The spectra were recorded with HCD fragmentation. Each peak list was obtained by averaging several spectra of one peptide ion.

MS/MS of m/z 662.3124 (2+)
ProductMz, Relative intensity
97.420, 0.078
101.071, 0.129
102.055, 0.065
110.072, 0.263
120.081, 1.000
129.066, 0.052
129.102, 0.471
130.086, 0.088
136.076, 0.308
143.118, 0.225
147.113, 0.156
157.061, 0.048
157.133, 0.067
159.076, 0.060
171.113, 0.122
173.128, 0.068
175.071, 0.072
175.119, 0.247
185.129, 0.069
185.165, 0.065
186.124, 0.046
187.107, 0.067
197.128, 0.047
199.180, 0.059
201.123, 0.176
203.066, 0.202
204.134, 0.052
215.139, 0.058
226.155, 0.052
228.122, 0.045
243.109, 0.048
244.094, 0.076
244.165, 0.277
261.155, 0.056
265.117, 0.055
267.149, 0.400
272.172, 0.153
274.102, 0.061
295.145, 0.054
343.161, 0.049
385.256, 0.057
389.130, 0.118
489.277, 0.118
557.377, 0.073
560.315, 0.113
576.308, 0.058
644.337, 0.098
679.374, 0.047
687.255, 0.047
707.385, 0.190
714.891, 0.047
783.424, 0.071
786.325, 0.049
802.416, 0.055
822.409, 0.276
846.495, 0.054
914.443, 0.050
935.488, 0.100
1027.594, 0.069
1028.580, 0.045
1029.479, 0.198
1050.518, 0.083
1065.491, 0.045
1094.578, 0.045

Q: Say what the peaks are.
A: 175.119 is y_1, 489.277 is y_4, 560.315 is y_5, 707.385 is y_6, 822.409 is y_7, 935.488 is y_8, 1050.518 is y_9, 203.066 is b_2, 274.102 is b_3, 389.130 is b_4, 175.071 is a_2, 101.071 is imm(Q), 120.081 is imm(F)

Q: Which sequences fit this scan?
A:
1) SDADLDFASVQR, 0.99

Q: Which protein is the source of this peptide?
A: Phosphoribosylformylglycinamidine synthase (purL, P15254), residues 461 to 472.

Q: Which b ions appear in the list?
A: b2, b3 and b4.

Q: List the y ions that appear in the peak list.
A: y1, y4, y5, y6, y7, y8 and y9.